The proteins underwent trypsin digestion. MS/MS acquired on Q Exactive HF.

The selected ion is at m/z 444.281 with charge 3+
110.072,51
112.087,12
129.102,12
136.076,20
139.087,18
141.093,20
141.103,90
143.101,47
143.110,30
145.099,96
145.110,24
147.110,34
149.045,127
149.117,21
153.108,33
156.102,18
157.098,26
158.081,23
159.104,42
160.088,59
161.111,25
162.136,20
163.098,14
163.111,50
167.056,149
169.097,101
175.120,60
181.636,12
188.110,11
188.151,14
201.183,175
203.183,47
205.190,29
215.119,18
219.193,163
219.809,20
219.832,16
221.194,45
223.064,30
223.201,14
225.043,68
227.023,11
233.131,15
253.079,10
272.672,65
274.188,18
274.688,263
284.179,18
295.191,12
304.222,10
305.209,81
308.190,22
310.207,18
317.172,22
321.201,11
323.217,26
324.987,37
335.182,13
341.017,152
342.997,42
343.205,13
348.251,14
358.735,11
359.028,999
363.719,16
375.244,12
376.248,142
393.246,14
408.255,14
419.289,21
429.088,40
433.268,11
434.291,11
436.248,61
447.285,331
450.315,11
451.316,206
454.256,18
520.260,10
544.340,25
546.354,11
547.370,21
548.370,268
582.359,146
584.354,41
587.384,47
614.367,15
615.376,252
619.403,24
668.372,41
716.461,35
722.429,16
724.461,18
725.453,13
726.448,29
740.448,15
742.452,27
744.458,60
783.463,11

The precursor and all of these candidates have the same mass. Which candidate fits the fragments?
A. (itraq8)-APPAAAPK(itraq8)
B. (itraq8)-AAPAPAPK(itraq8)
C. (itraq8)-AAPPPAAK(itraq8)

B fits best. Number of matched b and y ions: 7 for A, 12 for B and 4 for C.

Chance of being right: 0.99
Peaks accounted for: {"451.316": "y1", "548.370": "y2", "274.688": "y2(2+)", "619.403": "y3", "310.207": "y3(2+)", "716.461": "y4", "358.735": "y4(2+)", "376.248": "b1", "447.285": "b2", "544.340": "b3", "615.376": "b4", "783.463": "b6", "434.291": "y1-NH3", "348.251": "a1", "419.289": "a2", "587.384": "a4", "305.209": "tag ion"}